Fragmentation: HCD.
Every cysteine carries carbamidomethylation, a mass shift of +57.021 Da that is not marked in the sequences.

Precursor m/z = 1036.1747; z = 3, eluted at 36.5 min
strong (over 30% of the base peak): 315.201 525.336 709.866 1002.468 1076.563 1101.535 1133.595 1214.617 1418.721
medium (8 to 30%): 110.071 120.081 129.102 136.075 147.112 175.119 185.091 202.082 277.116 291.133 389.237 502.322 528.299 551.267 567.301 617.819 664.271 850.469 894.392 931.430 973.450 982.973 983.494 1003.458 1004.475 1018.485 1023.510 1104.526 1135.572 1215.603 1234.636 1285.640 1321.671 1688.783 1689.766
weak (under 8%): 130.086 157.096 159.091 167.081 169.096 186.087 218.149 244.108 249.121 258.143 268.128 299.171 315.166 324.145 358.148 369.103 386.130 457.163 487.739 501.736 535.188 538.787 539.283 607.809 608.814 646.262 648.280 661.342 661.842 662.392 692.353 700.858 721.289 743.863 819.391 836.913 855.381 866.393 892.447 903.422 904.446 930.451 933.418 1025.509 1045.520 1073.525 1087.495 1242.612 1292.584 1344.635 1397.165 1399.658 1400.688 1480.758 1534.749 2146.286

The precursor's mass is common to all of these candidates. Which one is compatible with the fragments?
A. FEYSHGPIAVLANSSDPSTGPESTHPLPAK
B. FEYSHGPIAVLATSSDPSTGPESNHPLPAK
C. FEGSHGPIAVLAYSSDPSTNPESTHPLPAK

The peptide is FEYSHGPIAVLANSSDPSTGPESTHPLPAK (A). The b and y ions that match come to 29 for A, 17 for B and 9 for C.

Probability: 99%
Fragment matches: 315.20 y3, 709.87 y14^2+, 1101.54 b10, 1418.72 y14, 525.34 y5, 1133.60 y11, 1002.47 b9, 1076.56 y10, 1214.62 b11, 1688.78 b16, 931.43 b8, 147.11 y1, 129.10 y1-H2O, 110.07 H immonium, 136.08 Y immonium, 1285.64 b12, 617.82 y12^2+, 120.08 F immonium, 551.27 b10^2+, 1234.64 y12, 202.08 int(NS), 277.12 b2, 850.47 y8, 185.09 int(PS), 664.27 b5, 1321.67 y13, 567.30 y11^2+, 1400.69 y14-H2O, 249.12 a2, 608.81 y12-H2O^2+, 661.84 y13^2+ M+1, 607.81 b11^2+, 661.34 y13^2+, 721.29 b6, 130.09 y1-NH3, 157.10 int(PS-CO), 186.09 int(AN), 662.39 y6, 538.79 y10^2+, 169.10 int(PA), 700.86 y14-H2O^2+, 646.26 b5-H2O, 743.86 b14^2+, 501.74 b9^2+, 167.08 int(PS-H2O), 218.15 y2, 299.17 int(LAN)